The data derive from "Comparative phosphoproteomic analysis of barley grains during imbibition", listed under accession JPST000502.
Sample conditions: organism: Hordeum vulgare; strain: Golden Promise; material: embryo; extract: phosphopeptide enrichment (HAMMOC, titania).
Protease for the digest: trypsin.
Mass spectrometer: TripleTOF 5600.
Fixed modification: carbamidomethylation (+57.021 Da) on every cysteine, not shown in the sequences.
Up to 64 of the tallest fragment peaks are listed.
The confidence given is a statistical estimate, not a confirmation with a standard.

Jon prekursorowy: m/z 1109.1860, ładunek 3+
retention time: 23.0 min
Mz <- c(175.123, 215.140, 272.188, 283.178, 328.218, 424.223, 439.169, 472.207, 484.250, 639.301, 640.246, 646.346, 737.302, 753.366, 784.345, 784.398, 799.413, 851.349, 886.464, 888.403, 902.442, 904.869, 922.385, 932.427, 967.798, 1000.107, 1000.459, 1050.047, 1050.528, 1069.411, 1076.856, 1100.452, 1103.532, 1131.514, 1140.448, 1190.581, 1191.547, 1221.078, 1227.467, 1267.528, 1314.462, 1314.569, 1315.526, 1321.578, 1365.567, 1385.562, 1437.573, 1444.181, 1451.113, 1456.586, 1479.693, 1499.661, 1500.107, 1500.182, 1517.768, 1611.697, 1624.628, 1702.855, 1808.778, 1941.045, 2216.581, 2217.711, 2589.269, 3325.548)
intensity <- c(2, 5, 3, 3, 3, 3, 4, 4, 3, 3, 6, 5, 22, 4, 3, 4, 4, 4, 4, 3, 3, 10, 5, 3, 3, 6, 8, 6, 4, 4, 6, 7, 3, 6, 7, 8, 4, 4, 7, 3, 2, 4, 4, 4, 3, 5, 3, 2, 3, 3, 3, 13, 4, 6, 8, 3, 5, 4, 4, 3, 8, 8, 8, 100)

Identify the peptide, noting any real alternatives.
TLLPATSDSPKPPPDPSPAAASSAM[+15.9949]ANPSNS[+79.9663]PR, firm

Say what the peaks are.
b2	215.140
b3	328.218
y3	439.169
y5	640.246
y6	737.302
y7-H3PO4	753.366
b8	799.413
y7	851.349
b9	886.464
y18++	904.869
y8	922.385
y30+++	1000.107
b22++	1050.047
y9	1069.411
y10	1140.448
y11	1227.467
y26++	1321.578
y13	1385.562
b30++	1444.181
y29++	1451.113
y14	1456.586
y30++	1499.661
b15	1517.768
y18	1808.778
b27	2589.269
prec	3325.548